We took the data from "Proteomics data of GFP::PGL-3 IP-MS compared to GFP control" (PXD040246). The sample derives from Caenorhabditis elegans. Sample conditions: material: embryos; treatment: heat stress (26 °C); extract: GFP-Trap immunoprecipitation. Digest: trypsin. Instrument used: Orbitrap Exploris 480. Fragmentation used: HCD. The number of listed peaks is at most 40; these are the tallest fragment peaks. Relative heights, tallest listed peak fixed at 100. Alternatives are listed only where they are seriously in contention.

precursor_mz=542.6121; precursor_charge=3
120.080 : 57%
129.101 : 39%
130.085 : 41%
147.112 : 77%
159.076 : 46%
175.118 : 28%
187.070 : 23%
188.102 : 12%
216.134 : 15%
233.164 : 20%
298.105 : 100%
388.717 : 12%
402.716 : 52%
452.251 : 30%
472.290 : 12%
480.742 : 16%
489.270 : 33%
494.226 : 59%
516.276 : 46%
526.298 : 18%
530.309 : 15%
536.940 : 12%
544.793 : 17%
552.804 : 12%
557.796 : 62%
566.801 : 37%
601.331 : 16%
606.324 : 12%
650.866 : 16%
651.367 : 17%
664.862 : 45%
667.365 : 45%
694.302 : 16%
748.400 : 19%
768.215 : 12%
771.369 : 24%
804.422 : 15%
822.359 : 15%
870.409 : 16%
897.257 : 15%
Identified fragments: {"y2": 298.105, "y1": 147.112, "b9-H2O(2+)": 557.796, "y4": 494.226, "b6(2+)": 402.716, "b8(2+)": 516.276, "b11(2+)": 664.862, "b5": 667.365, "y1-NH3": 130.085, "y1-H2O": 129.101, "b9(2+)": 566.801, "b7(2+)": 452.251, "b4": 530.309, "b6": 804.422, "precursor-NH3(3+)": 536.940, "b10-H2O(2+)": 606.324}
Potential peptides:
1) RPYIHHVQTPVC(+47.98)K (probable, 90%)
Mods: trioxidation on C12; Formula: C71H112N22O20S; Precursor mass error: +0.0 ppm; Cleavages seen: 8 of 12; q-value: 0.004; Protein: Vitellogenin-6 (vit-6, P18948); Precursor neutral mass: 1624.814 Da; Order not fixed by the main ion series: R1-I4, P10-V11